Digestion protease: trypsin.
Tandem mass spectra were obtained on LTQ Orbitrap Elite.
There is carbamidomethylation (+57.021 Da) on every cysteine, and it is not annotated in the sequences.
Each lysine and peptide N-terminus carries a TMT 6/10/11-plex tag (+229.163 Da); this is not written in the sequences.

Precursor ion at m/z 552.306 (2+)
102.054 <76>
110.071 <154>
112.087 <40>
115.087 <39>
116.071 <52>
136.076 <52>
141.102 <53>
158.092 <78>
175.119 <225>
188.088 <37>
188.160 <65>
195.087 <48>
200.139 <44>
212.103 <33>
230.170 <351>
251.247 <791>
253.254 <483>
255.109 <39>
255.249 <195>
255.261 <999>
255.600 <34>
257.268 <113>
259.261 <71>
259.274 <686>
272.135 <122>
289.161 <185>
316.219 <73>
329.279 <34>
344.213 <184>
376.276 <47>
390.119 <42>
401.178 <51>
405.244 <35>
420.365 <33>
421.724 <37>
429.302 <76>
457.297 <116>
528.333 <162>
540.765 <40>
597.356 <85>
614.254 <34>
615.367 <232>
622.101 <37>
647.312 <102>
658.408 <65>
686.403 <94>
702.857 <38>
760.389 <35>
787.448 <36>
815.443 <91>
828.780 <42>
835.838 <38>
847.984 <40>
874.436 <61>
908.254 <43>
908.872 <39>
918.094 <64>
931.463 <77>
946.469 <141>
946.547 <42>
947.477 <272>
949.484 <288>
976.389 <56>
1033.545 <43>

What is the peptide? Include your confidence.
NLASAENR
Chance of being right: 99%

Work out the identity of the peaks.
102.05 imm(E) | 112.09 imm(R-NH3) | 158.09 y1-NH3 | 175.12 y1 | 230.17 intact tag | 272.14 y2-NH3 | 289.16 y2 | 316.22 a1 | 344.21 b1 | 401.18 y3-NH3 | 429.30 a2 | 457.30 b2 | 528.33 b3 | 597.36 b4-H2O | 615.37 b4 | 647.31 y6 | 658.41 a5 | 686.40 b5 | 760.39 y7 | 787.45 a6 | 815.44 b6

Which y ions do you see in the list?
y1, y2, y6 and y7.

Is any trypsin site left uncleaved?
No, none.

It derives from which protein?
Matrix metalloproteinase-14 (Membrane-inserted) (MGAL_10B064187, A0A8B6GWE8), residues 35 to 42; number of other genes with the same peptide: 1.

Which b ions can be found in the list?
b1, b2, b3, b4, b5 and b6.